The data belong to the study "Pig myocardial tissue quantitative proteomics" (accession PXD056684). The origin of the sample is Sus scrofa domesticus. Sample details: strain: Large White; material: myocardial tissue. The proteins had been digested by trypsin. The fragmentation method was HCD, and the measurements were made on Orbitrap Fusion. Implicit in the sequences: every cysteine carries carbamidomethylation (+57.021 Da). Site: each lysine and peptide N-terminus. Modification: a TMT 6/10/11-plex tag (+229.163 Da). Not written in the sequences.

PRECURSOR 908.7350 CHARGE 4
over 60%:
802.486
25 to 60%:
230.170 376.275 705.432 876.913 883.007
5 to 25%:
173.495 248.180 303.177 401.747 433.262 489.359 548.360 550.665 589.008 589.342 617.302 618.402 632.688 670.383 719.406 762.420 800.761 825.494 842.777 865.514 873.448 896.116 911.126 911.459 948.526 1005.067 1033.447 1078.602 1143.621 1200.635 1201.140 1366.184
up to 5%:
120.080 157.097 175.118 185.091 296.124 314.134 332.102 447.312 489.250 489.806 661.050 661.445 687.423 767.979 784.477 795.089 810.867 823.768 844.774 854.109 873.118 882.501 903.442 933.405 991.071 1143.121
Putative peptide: YKDLAQKDDMIFEDCGNVPSELK
Match confidence: high, 99%
Not ruled out: -
Error: +0.7 ppm
Cleavages seen: 18 of 22
Measured neutral mass: 3630.911 Da
Residues the ladder does not order: Y1-D3, A5-K7
Interpreted peaks: 120.080: immonium F, 157.097: int. PS-CO, 185.091: int. PS, 230.170: tag ion, 296.124: int. PSE-H2O, 314.134: int. PSE, 332.102: int. CGN, 376.275: y1, 401.747: y5^2+, 433.262: b3^2+, 489.359: y2, 489.806: b4^2+, 550.665: b8^3+, 589.008: b9^3+, 589.342: b9^3+ M+1, 618.402: y3, 632.688: b10^3+, 670.383: b11^3+, 687.423: y4-H2O, 705.432: y4, 719.406: b12^3+, 762.420: b13^3+, 767.979: b7^2+, 784.477: y5-H2O, 800.761: b14^3+, 802.486: y5, 825.494: b8^2+, 854.109: b15^3+, 865.514: b3, 873.118: b16^3+, 873.448: b16^3+ M+1, 883.007: b9^2+, 911.126: b17^3+, 911.459: b17^3+ M+1, 948.526: b10^2+, 1005.067: b11^2+, 1078.602: b12^2+, 1143.121: b13^2+, 1143.621: b13^2+ M+1, 1200.635: b14^2+, 1201.140: b14^2+ M+1, 1366.184: b17^2+